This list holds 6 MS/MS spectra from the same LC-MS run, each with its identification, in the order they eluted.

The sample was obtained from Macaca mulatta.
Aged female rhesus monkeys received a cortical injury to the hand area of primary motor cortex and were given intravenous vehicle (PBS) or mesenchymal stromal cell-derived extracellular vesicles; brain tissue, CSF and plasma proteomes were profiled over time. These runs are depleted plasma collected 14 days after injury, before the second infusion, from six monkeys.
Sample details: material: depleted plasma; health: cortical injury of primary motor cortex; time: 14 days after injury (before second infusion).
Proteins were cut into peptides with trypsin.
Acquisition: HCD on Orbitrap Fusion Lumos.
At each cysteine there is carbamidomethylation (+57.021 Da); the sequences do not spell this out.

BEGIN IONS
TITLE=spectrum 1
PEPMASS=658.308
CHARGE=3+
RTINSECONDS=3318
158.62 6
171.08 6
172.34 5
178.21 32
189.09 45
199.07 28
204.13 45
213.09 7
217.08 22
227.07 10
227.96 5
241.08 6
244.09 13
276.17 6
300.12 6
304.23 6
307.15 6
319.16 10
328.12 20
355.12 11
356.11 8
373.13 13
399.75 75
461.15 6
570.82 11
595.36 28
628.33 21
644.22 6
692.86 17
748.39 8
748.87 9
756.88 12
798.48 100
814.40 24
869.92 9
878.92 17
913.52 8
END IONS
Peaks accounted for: 189.09 (a2); 199.07 (b2-H2O); 204.13 (y2); 213.09 (internal-DP); 217.08 (b2); 244.09 (internal-DQ); 319.16 (y3); 328.12 (b3-H2O); 355.12 (internal-EDQ-H2O); 373.13 (internal-EDQ); 399.75 (y7^2); 461.15 (b4); 570.82 (y10^2); 595.36 (internal-PRLID); 628.33 (y11^2); 692.86 (y12^2); 756.88 (y13^2); 798.48 (y7); 814.40 (y14^2); 869.92 (y15-H2O^2); 878.92 (y15^2); 913.52 (y8)
Likeliest peptide: DTEDQEDQVDPRLIDGK (confidence 99%)
Calculated monoisotopic mass: 1971.9021 Da; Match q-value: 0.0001

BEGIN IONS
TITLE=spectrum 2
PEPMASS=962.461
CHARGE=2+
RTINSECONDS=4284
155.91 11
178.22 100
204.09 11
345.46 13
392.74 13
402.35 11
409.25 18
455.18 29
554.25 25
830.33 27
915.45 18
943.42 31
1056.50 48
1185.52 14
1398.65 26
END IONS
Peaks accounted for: 830.33 (y7); 943.42 (y8); 1056.50 (y9); 1398.65 (y12)
Likeliest peptide: YSFKDQVLISCDTGYK (confidence 90%)
Calculated monoisotopic mass: 1922.9084 Da; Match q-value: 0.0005

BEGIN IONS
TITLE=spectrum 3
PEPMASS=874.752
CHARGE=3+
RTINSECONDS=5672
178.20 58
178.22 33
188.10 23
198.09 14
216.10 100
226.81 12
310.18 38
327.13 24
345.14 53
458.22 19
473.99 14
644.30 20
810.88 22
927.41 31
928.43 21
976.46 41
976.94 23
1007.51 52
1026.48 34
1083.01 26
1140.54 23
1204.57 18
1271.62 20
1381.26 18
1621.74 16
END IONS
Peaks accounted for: 188.10 (a2); 198.09 (b2-H2O); 216.10 (b2); 310.18 (y2); 327.13 (b3-H2O); 345.14 (b3); 458.22 (b4); 810.88 (y14^2); 1007.51 (y9); 1026.48 (y18^2); 1083.01 (y19^2); 1271.62 (y11)
Likeliest peptide: NTEILTGSWPDHTYPEGTEAIYK (confidence 90%)
Calculated monoisotopic mass: 2621.2286 Da; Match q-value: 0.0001

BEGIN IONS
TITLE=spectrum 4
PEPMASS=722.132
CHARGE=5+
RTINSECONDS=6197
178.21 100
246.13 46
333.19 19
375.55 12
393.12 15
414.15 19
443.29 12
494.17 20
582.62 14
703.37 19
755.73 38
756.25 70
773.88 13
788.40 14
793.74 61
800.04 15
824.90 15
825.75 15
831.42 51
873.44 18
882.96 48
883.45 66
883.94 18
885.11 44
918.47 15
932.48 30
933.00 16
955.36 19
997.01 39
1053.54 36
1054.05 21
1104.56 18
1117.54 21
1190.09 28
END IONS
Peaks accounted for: 333.19 (y2); 393.12 (b3-H2O); 494.17 (b4-H2O); 756.25 (b6); 793.74 (y20^3); 831.42 (y21^3); 882.96 (y14^2); 883.45 (y14^2 13C); 932.48 (y15^2); 955.36 (b8); 997.01 (y16^2); 1053.54 (y17^2); 1104.56 (y9); 1190.09 (y20^2)
Likeliest peptide: CSYTEDAQCIDGTIEVPKCFKEHSSLAFWK (confidence 90%)
Calculated monoisotopic mass: 3605.6265 Da; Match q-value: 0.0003

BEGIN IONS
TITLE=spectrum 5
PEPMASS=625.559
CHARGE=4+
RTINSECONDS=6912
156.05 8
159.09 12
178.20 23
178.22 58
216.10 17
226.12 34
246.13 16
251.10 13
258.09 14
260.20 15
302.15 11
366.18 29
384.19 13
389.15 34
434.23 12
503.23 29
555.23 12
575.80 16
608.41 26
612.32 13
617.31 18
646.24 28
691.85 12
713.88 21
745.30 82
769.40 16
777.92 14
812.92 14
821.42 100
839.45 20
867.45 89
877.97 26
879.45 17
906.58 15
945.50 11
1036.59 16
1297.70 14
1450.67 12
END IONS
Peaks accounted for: 216.10 (internal-SQ); 246.13 (a2); 258.09 (internal-PC); 260.20 (y2); 389.15 (b3); 646.24 (b5); 713.88 (y11^2); 745.30 (b6); 769.40 (y12-NH3^2); 777.92 (y12^2); 812.92 (y13-NH3^2); 821.42 (y13^2); 877.97 (y14^2); 906.58 (y7); 1297.70 (y10)
Likeliest peptide: CLDPCVISQEMMEKYNIKLK (confidence 90%)
Calculated monoisotopic mass: 2498.2041 Da; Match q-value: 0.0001

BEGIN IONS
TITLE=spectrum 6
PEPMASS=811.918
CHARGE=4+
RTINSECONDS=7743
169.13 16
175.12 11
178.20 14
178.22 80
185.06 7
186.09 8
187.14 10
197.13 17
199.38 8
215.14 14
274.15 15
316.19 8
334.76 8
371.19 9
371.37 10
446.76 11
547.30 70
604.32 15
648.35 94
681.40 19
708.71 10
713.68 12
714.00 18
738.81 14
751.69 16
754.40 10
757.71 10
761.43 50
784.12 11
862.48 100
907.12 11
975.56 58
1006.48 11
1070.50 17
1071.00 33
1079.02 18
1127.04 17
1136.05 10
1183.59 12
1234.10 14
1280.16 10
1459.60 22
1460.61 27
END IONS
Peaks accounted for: 169.13 (internal-PV-CO); 175.12 (y1); 186.09 (b2); 187.14 (internal-LT-CO); 197.13 (internal-PV); 215.14 (internal-LT); 274.15 (y4^2); 316.19 (internal-TIT); 371.19 (internal-QEI); 547.30 (y4); 648.35 (y5); 738.81 (b12^2); 761.43 (y6); 862.48 (y7); 975.56 (y8); 1070.50 (b18-NH3^2); 1071.00 (b18-NH3^2 13C); 1127.04 (b19-NH3^2); 1234.10 (b21-NH3^2); 1459.60 (b12-NH3); 1460.61 (b12-NH3 13C)
Likeliest peptide: QGDVECQRTECIKPVVQEILTITPFQR (confidence 90%)
Calculated monoisotopic mass: 3243.6380 Da; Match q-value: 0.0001